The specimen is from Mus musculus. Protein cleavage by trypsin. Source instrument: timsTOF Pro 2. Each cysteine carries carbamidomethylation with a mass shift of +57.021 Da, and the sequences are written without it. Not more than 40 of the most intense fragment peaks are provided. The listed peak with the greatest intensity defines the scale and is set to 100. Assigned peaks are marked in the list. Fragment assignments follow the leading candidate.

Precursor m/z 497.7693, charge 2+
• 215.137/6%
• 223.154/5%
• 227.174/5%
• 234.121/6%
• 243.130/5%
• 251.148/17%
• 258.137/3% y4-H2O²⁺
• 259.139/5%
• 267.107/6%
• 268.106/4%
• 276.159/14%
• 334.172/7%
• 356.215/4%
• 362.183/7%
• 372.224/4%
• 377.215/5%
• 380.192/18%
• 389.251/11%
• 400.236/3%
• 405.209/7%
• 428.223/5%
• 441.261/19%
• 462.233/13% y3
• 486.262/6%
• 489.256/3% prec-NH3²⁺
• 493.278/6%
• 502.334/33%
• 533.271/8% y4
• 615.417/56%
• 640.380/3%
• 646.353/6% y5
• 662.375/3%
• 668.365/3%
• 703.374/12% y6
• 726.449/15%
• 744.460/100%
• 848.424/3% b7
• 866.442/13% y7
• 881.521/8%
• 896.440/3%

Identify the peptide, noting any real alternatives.
KYGLAWEK - 99%
Probably co-isolated: LHELIITR, 2+, precursor 497.80. Ions: b2 at 251.15; b3 at 380.19; y3 at 389.25; b4 at 493.28; y4 at 502.33; y5 at 615.42; y6 at 744.46; y7 at 881.52